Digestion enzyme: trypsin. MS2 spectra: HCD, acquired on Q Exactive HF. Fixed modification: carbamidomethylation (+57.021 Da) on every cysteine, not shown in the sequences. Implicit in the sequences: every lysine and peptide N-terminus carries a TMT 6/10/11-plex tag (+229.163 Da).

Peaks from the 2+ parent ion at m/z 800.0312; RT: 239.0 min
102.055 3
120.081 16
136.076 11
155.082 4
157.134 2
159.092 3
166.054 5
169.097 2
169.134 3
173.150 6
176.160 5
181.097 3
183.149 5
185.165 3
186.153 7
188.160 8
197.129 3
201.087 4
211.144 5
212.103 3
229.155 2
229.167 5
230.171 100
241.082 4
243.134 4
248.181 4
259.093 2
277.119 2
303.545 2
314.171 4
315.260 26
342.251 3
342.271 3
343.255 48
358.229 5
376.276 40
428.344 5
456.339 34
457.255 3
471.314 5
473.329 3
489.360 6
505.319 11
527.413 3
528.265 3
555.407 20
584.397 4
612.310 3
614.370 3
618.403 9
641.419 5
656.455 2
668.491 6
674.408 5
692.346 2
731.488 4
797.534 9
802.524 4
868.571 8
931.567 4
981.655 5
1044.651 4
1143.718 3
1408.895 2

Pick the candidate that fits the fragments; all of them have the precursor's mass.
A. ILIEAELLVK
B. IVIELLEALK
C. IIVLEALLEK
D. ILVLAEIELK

C

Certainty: almost certain
Ion assignments: 376.276 = y1, 505.319 = y2, 618.403 = y3, 731.488 = y4, 802.524 = y5, 931.567 = y6, 1044.651 = y7, 1143.718 = y8, 343.255 = b1, 456.339 = b2, 555.407 = b3, 668.491 = b4, 797.534 = b5, 868.571 = b6, 981.655 = b7, 315.260 = a1, 428.344 = a2, 527.413 = a3, 201.087 = EA internal, 243.134 = LE internal, 314.171 = LEA internal, 102.055 = imm(E), 230.171 = tag ion